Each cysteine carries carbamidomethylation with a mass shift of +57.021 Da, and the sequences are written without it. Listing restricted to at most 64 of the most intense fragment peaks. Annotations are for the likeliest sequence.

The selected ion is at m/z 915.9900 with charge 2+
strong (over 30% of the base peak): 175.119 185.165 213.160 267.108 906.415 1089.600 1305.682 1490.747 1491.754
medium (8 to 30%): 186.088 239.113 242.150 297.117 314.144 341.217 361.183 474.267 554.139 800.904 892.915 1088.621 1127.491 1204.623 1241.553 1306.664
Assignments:
175.12,y1
185.17,a2
186.09,internal QG
213.16,b2
242.15,internal IQ
314.14,internal QGQ
341.22,b3
361.18,y3
474.27,y4
800.90,y14-H2O^2+
1089.60,y9
1204.62,y10
1305.68,y11
1490.75,y13
1491.75,y13 iso1
Top candidate: VIQGQTDPEYLLLGQ(deam)R
Conf.: 90%
Modified residues: deamidation on Q15 | Monoisotopic mass: 1829.9523 Da | Backbone bonds with an ion: 8 of 15 | Taxon: Homo sapiens | Neutral mass: 1829.965 Da | Order taken from the database: V1-I2, G4-Q5, P8-L12, G14-Q15

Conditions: Sampled organism(s): Homo sapiens. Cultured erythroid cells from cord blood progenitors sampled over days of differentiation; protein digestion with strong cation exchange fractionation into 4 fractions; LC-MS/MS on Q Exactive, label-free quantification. Recorded for this sample: material: cord blood-derived erythroid cells; fraction: SCX fraction 2; method: Q Exactive, label-free. Digestion: trypsin. Ions fragmented via HCD.